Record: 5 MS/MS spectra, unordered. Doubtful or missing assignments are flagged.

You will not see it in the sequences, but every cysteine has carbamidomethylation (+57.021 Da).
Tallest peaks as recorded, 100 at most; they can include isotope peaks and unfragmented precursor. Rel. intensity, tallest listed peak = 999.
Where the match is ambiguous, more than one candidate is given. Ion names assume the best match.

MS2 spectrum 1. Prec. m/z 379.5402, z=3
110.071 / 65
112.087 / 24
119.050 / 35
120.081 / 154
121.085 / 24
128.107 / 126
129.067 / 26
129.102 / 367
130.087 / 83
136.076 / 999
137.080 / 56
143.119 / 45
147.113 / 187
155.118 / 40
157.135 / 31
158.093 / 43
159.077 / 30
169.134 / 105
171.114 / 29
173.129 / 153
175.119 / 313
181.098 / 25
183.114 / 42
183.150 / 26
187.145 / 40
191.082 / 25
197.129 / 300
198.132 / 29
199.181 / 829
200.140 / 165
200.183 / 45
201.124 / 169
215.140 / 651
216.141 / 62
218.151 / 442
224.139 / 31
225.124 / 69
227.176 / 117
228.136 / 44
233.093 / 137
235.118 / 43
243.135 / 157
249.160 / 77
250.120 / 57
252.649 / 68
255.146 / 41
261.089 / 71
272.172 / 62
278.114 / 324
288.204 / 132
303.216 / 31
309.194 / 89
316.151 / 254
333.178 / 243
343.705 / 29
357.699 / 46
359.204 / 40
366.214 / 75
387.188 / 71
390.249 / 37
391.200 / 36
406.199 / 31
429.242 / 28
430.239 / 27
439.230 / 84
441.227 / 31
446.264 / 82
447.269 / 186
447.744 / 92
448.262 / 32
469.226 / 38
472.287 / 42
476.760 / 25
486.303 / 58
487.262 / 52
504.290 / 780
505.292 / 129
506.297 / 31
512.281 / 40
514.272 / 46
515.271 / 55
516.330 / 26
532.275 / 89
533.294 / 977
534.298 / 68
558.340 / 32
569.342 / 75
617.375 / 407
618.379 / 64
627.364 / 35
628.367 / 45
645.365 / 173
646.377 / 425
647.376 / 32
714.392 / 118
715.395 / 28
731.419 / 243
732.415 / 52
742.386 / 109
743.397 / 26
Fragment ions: 112.09: imm(R-17) | 136.08: imm(Y) | 137.08: imm(Y) isotope | 158.09: y1-17 | 175.12: y1 | 215.14: a2 | 216.14: a2 isotope | 224.14: y4^2+ | 225.12: b2-18 | 228.14: int. LGG | 243.14: b2 | 252.65: y5^2+ | 303.22: y2 | 309.19: y6^2+ | 357.70: y7-17^2+ | 366.21: y7^2+ | 390.25: y3 | 391.20: int. LYN | 406.20: b3 | 430.24: y4-17 | 439.23: y8-17^2+ | 447.27: y4 | 447.74: y8^2+ | 487.26: y5-17 | 504.29: y5 | 505.29: y5 isotope | 506.30: y5 2nd isotope | 617.38: y6 | 618.38: y6 isotope | 714.39: y7-17 | 715.40: y7-17 isotope | 731.42: y7 | 732.42: y7 isotope
Suggested sequence: [+42.0106]-SLYNLGGSKR
Conf.: 0.80

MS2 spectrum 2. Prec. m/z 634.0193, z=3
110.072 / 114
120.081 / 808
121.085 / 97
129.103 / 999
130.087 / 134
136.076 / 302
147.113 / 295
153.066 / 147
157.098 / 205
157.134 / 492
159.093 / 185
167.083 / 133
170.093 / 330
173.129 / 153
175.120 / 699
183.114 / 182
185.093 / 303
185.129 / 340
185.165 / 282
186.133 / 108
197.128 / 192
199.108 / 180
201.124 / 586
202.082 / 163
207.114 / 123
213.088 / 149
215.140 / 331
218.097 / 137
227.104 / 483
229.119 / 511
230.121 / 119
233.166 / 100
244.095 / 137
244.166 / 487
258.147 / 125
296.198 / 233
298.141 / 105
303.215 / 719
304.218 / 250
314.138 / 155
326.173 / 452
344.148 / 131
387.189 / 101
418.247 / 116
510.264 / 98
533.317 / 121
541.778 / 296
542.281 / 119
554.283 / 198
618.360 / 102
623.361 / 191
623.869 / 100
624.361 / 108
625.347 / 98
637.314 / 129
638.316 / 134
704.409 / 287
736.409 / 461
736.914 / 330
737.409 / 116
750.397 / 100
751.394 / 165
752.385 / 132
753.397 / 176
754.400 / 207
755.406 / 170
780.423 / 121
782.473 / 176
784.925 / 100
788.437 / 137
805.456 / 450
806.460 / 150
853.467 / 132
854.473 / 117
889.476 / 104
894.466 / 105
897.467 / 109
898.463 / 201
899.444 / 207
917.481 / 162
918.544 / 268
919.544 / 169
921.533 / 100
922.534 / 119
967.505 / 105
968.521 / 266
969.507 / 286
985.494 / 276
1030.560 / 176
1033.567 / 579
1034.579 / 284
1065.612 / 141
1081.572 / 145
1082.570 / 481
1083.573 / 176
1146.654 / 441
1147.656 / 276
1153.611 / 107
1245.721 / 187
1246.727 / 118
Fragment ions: 173.13: a2 | 175.12: y1 | 183.11: b2-18 | 201.12: b2 | 296.20: b3-18 | 303.22: y2 | 304.22: y2 isotope | 326.17: int. LS[+27.9949]P | 554.28: int. PEVLD | 623.36: y11^2+ | 704.41: y6 | 736.41: y13^2+ | 736.91: y13^2+ isotope | 754.40: b7 | 755.41: b7 isotope | 784.93: y14-18^2+ | 805.46: y7 | 806.46: y7 isotope | 918.54: y8 | 919.54: y8 isotope | 1033.57: y9 | 1034.58: y9 isotope | 1146.65: y10 | 1147.66: y10 isotope | 1245.72: y11 | 1246.73: y11 isotope
Suggested sequence: LSLS[+27.9949]PEVLDLTSNSLKR
Conf.: 0.70
Other candidates: LS[+27.9949]LSPEVLDLTSNSLKR 0.10; [+27.9949]-LSLSPEVLDLTSNSLKR 0.05
Too few site-determining ions to place the modification firmly.
Organism: Homo sapiens

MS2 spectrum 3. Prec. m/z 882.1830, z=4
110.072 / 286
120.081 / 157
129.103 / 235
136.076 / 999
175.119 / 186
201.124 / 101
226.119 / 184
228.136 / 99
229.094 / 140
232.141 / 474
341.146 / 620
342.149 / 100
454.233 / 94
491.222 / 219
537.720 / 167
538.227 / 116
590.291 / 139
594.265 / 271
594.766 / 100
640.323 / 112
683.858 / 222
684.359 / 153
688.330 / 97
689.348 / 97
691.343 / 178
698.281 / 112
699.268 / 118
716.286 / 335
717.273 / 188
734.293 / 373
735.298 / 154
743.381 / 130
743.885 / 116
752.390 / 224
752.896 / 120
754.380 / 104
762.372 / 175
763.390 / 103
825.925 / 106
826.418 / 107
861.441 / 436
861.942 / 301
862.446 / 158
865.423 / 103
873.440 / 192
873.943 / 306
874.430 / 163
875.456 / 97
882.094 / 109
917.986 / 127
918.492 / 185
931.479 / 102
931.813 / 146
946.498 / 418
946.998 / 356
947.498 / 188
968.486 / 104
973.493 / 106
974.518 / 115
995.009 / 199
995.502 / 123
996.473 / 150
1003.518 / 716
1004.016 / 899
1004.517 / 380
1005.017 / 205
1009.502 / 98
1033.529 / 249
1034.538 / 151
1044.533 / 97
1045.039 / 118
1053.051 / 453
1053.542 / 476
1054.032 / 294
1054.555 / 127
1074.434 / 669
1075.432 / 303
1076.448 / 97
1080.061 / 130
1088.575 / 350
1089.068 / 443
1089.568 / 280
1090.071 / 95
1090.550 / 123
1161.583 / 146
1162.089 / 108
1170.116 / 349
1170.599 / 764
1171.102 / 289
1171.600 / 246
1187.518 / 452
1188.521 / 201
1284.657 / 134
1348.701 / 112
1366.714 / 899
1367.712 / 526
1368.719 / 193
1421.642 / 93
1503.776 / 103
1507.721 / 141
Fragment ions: 110.07: imm(H) | 120.08: imm(F) | 136.08: imm(Y) | 175.12: y1 | 201.12: int. TV | 226.12: int. PQ | 232.14: y2 | 341.15: int. PQD | 342.15: int. PQD isotope | 454.23: int. PQDI | 491.22: y5 | 590.29: y6 | 683.86: y14^2+ | 684.36: y14^2+ isotope | 688.33: int. PQDIYA | 691.34: y7 | 716.29: b8-18 | 717.27: b8-17 | 734.29: b8 | 735.30: b8 isotope | 743.38: y15-18^2+ | 743.89: y15-18^2+ isotope | 752.39: y15^2+ | 752.90: y15^2+ isotope | 762.37: y8 | 825.93: y16^2+ | 861.44: y17^2+ | 861.94: y17^2+ isotope | 862.45: y17^2+ 2nd isotope | 875.46: y9 | 917.99: y18^2+ | 918.49: y18^2+ isotope | 931.48: y27^3+ | 931.81: y27^3+ isotope | 946.50: y19^2+ | 947.00: y19^2+ isotope | 947.50: y19^2+ 2nd isotope | 995.01: y20-17^2+ | 1003.52: y20^2+ | 1004.02: y20^2+ isotope | 1004.52: y20^2+ 2nd isotope | 1005.02: y20^2+ 3rd isotope | 1033.53: y11 | 1034.54: y11 isotope | 1044.53: y21-17^2+ | 1045.04: y21-17^2+ isotope | 1053.05: y21^2+ | 1074.43: b11 | 1075.43: b11 isotope | 1080.06: y22-17^2+ | 1088.58: y22^2+ | 1089.07: y22^2+ isotope | 1089.57: y22^2+ 2nd isotope | 1090.07: y22^2+ 3rd isotope | 1161.58: y23-17^2+ | 1162.09: y23-17^2+ isotope | 1170.12: y23^2+ | 1170.60: y12 | 1171.60: y12 isotope | 1187.52: b12 | 1188.52: b12 isotope | 1348.70: y14-18 | 1366.71: y14 | 1367.71: y14 isotope | 1368.72: y14 2nd isotope | 1503.78: y15
Suggested sequence: SN[+0.9840]GTNTSAPQDIYAVNGIAFHPVHGTLATVGSDGR
Conf.: 0.90
Other candidates: SNGTN[+0.9840]TSAPQDIYAVNGIAFHPVHGTLATVGSDGR 0.10
Too few site-determining ions to place the modification firmly.
Formula: C151H233N45O53; Theoretical neutral mass: 3524.6920 Da; Organism: Homo sapiens

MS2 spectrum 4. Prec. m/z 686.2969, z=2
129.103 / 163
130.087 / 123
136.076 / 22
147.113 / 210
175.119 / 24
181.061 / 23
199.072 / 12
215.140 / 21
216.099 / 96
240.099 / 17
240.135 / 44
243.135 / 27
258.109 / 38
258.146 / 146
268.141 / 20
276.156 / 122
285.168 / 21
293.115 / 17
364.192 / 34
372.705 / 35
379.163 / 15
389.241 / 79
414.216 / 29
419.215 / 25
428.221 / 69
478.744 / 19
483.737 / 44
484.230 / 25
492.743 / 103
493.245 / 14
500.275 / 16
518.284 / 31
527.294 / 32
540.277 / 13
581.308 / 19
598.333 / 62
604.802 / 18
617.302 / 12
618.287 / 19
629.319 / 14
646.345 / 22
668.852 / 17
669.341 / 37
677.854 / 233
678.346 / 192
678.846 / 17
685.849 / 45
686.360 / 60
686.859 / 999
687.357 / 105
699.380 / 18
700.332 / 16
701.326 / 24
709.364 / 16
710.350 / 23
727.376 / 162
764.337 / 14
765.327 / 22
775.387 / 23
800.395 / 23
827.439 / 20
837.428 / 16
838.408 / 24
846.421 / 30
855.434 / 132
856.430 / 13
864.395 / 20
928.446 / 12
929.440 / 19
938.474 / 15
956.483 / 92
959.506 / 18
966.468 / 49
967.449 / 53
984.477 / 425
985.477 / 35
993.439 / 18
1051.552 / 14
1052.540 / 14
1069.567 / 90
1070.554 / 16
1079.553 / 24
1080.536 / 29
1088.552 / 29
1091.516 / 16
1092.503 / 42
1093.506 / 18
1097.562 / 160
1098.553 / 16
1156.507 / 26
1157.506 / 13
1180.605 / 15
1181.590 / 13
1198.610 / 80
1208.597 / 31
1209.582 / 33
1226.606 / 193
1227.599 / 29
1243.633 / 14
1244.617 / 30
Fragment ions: 136.08: imm(Y) | 175.12: y1 | 199.07: b2-17 | 216.10: b2 | 379.16: b3 | 618.29: y5 | 701.33: y6-64 | 765.33: y6 | 800.40: y7-64 | 864.40: y7 | 929.44: y8-64 | 993.44: y8 | 1092.50: y9-64 | 1093.51: y9-64 isotope | 1156.51: y9 | 1157.51: y9 isotope
Suggested sequence: SQYEVM[+15.9949]AEQN[+0.9840]R
Conf.: 0.35
Other candidates: SQYEVM[+15.9949]AEQ[+0.9840]NR 0.15
Too few site-determining ions to place the modification firmly.

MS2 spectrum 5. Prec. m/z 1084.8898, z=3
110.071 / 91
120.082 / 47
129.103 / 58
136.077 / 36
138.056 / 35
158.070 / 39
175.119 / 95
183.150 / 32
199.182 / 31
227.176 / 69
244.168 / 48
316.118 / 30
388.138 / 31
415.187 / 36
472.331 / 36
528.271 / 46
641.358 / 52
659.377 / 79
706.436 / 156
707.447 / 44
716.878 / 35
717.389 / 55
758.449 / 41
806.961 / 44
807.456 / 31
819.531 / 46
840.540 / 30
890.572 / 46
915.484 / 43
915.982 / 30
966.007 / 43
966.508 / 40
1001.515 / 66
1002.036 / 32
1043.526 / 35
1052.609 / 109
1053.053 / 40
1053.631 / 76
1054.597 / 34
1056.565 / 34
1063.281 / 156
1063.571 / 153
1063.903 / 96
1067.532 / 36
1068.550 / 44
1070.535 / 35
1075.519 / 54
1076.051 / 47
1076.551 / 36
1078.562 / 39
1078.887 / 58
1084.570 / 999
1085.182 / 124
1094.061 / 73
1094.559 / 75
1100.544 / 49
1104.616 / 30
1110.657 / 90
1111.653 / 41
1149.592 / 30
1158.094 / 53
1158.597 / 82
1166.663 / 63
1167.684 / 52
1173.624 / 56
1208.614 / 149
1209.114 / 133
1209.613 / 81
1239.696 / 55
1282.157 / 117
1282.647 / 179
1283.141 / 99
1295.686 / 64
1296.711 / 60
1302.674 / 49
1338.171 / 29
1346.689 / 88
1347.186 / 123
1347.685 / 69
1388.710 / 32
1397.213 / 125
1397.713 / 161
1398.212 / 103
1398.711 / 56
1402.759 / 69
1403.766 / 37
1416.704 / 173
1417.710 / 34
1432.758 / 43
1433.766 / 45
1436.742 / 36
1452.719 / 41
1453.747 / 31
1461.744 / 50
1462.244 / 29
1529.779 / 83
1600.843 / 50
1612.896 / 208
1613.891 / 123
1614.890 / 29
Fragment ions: 110.07: imm(H) | 120.08: imm(F) | 175.12: y1 | 716.88: y13^2+ | 840.54: y8 | 1052.61: y10 | 1078.56: precursor-17^3+ | 1166.66: y11 | 1295.69: y12 | 1416.70: b13 | 1417.71: b13 isotope | 1432.76: y13 | 1433.77: y13 isotope | 1452.72: b27-18^2+ | 1461.74: b27^2+ | 1462.24: b27^2+ isotope | 1529.78: b29-18^2+
Suggested sequence: TALILGGDRM[+15.9949]EDQFAALHENPDIIIATPGR picked at isotope +2
Conf.: 0.70

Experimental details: The biological source of the sample is Homo sapiens. Sample details: material: integrin adhesion complexes from keratinocytes; time: 72 h culture; extract: DTBP-crosslinked integrin adhesion complex isolation, in-gel trypsin digestion. The enzyme used for digestion was trypsin. MS used: Q Exactive HF.